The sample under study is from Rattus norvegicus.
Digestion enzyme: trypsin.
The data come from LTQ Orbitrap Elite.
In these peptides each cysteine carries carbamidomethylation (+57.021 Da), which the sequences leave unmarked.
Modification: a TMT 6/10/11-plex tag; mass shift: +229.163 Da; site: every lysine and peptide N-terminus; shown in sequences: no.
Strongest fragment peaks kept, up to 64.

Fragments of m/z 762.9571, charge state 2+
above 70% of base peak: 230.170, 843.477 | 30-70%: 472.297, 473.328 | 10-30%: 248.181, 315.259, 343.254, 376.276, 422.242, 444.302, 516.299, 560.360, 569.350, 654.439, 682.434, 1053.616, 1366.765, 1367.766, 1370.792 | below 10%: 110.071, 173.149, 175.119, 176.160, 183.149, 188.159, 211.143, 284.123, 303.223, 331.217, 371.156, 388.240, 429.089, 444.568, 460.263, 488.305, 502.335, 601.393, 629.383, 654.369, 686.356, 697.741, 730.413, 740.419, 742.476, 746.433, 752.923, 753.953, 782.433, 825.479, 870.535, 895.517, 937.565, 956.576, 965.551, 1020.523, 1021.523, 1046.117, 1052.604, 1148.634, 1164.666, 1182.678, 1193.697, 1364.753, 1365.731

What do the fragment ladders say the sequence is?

The neutral mass is 1523.900 Da for the 2+ precursor at m/z 762.9571.

y series | from C-terminus | start H2O + H+ (19.018):
y1 376.276: +357.258 = K(+229.16)
y2 473.328: +97.052 = P
y3 560.360: +87.032 = S
y? 843.477: +283.117 = a gap, perhaps P + W
y? 1053.616: +210.139 = a gap, perhaps L/I + P
From the last y ion to the intact peptide (MH+): 471.29 = a gap, perhaps E + L/I, after taking off the terminal +229.16

b series read N-terminus first; origin at a proton (1.007):
b1 343.254: +342.247 = L/I with the terminal +229.16
b2 472.297: +129.043 = E
b3 569.350: +97.053 = P
b4 682.434: +113.084 = L/I
b? 965.551: +283.117 = a gap, perhaps P + W
The gap from the last b ion to the whole peptide (MH+, less water) is 541.35, which corresponds to a gap (residues unknown)

What the steps support is LEPL[283.117]SPK; they leave the rest open. L is written for L/I.

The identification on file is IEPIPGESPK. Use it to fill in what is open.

PGE accounts for the 283.117 gap (calc. 283.117).
The peptide's calculated mass is 1523.896 Da.

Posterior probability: 99%
Assigned peaks: 376.28: y1 | 473.33: y2 | 560.36: y3 | 843.48: y6 | 422.24: y6^2+ | 1053.62: y8 | 343.25: b1 | 472.30: b2 | 569.35: b3 | 682.43: b4 | 965.55: b7 | 315.26: a1 | 444.30: a2 | 654.44: a4 | 753.95: prec-H2O^2+ | 183.15: internal PI-CO | 211.14: internal PI | 284.12: internal PGE | 371.16: internal PGES | 230.17: whole tag